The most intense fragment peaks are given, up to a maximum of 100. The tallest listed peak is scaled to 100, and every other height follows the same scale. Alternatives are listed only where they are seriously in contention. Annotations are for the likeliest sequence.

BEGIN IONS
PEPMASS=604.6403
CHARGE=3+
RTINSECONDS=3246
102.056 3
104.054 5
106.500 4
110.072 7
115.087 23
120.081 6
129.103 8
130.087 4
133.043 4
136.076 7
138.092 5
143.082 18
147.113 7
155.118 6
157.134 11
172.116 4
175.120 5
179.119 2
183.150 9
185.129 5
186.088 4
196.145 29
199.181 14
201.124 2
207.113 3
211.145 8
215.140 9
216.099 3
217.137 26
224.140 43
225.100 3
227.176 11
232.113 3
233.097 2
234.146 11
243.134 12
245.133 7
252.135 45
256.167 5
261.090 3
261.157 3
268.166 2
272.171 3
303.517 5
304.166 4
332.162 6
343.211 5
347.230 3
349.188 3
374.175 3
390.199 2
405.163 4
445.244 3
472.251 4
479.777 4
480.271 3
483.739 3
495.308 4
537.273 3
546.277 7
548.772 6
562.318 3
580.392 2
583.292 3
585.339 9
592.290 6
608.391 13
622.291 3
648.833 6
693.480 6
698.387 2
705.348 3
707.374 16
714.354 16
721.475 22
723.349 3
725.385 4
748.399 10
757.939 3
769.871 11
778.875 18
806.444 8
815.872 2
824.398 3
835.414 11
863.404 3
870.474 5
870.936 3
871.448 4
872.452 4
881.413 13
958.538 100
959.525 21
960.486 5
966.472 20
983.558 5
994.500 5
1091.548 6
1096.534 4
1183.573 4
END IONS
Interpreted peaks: 147.113 y1, 234.146 y2, 347.230 y3, 562.318 y5, 725.385 y6, 872.452 y7, 1096.534 y9, 548.772 y9^2, 1183.573 y10, 592.290 y10^2, 648.833 y11^2, 714.354 y12^2, 778.875 y13^2, 835.414 y14^2, 870.936 y15^2, 143.082 b2, 256.167 b3, 129.103 y1-H2O, 130.087 y1-NH3, 707.374 y6-H2O, 583.292 y10-H2O^2, 705.348 y12-H2O^2, 769.871 y13-H2O^2, 824.398 b15-H2O^2, 115.087 a2, 332.162 internal-MLS, 374.175 internal-IEM, 102.056 Imm-E, 104.054 Imm-M, 110.072 Imm-H, 120.081 Imm-F, 136.076 Imm-Y
Candidate: AAIEMLSHSFYNTLSK
Conf.: firm
Modified residues: none
Chemical formula: C81H126N20O25S
Monoisotopic mass: 1810.8924 Da
Error: +3.7 ppm
Matched intensity: 28%
Bond coverage: 13 of 15
Protein match: Glucose-6-phosphate isomerase (pgi, A0ABT6TK46)
Residues: 91-106
Measured neutral mass: 1810.899 Da

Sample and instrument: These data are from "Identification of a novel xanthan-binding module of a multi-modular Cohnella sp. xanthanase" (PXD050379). Sample from Cohnella sp. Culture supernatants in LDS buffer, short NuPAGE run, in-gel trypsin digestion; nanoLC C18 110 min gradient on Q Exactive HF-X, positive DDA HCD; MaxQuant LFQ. Conditions of this sample: strain: 56 VKM B-36720; genome: JAZDQE000000000; material: culture supernatant (secretome); extract: in-gel tryptic digest. Enzyme used for proteolysis: trypsin. The data were collected using HCD fragmentation.